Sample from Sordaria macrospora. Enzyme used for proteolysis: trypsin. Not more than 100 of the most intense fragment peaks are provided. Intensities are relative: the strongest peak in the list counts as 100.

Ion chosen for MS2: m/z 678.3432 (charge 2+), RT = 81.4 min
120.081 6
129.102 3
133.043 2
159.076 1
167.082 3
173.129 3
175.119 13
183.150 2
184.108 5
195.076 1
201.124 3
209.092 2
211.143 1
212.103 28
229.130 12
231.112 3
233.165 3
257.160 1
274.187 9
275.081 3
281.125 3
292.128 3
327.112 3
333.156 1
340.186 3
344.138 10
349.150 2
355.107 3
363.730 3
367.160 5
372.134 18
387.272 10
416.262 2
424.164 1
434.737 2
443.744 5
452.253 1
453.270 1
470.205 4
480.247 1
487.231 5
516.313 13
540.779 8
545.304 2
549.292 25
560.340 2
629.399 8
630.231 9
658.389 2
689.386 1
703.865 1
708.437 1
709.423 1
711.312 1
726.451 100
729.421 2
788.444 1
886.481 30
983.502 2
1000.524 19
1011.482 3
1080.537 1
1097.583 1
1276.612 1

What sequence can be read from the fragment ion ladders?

In neutral form, the 2+ precursor at m/z 678.3432 has a mass of 1354.672 Da.

Beginning at water plus a proton (19.018), read the y ions from the C-terminus:
y1 175.119: +156.101 = R
y2 274.187: +99.068 = V
y3 387.272: +113.085 = L/I
y4 516.313: +129.041 = E
y5 629.399: +113.086 = L/I
y6 726.451: +97.052 = P
y7 886.481: +160.030 = C(+57.02)
y8 1000.524: +114.043 = N
y9 1097.583: +97.059 = P
Subtract the last y ion from the whole peptide (MH+): 258.10 = tentatively E + E

b series, N-terminal residue first, counted from a proton (1.007):
b? 470.205: +469.198 = a stretch that the mass alone does not identify
b? 630.231: +160.026 = C(+57.02)

Result: [258.10 Da]PNC(cam)PLELVR, incomplete where a mass is shown. Mass does not tell L from I, so L stands for either.

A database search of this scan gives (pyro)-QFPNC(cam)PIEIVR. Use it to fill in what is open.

(pyro)-QF accounts for the 258.10 gap (calc. 258.100).
Calculated mass 1354.670 Da; observed 1354.672 Da.

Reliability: 99%
Peak identities: 175.119 y1, 274.187 y2, 387.272 y3, 516.313 y4, 629.399 y5, 726.451 y6, 363.730 y6++, 886.481 y7, 443.744 y7++, 1000.524 y8, 1097.583 y9, 549.292 y9++, 470.205 b4, 630.231 b5, 257.160 y2-NH3, 708.437 y6-H2O, 709.423 y6-NH3, 434.737 y7-H2O++, 983.502 y8-NH3, 540.779 y9-NH3++, 231.112 a2, 183.150 internal-PI-CO, 184.108 internal-PN-CO, 211.143 internal-PI, 212.103 internal-PN, 275.081 internal-NC(cam), 340.186 internal-PIE, 372.134 internal-PNC(cam), 453.270 internal-PIEI, 711.312 internal-PNC(cam)PIE, 120.081 imm. F, 133.043 imm. C(cam)